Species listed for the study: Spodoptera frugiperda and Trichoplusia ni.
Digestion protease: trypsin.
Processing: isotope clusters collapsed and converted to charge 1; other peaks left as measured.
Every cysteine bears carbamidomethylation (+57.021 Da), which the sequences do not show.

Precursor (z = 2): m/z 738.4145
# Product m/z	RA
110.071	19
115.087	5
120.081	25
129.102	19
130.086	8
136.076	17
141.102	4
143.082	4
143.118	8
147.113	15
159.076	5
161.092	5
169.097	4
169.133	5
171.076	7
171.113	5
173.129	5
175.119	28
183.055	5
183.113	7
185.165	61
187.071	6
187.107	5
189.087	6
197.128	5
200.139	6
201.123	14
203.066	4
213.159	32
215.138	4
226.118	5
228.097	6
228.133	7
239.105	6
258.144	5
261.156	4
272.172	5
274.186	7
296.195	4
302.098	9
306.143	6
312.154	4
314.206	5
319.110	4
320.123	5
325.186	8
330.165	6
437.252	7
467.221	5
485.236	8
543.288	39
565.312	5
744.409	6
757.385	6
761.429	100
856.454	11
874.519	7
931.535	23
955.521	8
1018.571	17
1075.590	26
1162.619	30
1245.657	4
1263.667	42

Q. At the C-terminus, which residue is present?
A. R, arginine.

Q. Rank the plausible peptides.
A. {"LVTSGSGLPVQYVR": "very high"}

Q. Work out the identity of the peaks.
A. [(761.429, "y6"), (185.165, "a2"), (1263.667, "y12"), (213.159, "b2"), (1162.619, "y11"), (175.119, "y1"), (1075.590, "y10"), (931.535, "y8"), (136.076, "imm Y"), (1018.571, "y9"), (201.123, "int(VT)"), (325.186, "int(PVQ)"), (143.118, "int(GL-CO)"), (183.113, "int(VT-H2O)"), (228.133, "int(VQ)"), (274.186, "y2"), (874.519, "y7"), (171.076, "int(TS-H2O)"), (437.252, "y3"), (189.087, "int(TS)"), (744.409, "y6-NH3"), (200.139, "int(VQ-CO)"), (314.206, "b3"), (173.129, "int(VT-CO)"), (171.113, "int(GL)"), (161.092, "int(TS-CO)"), (197.128, "int(PV)"), (565.312, "y4"), (258.144, "int(SGL)"), (169.133, "int(PV-CO)"), (1245.657, "y12-H2O"), (296.195, "b3-H2O")]

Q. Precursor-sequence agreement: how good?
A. The deviation from the calculated m/z of 738.4145 is 0.0 ppm.

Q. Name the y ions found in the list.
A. y1, y2, y3, y4, y6, y7, y8, y9, y10, y11 and y12.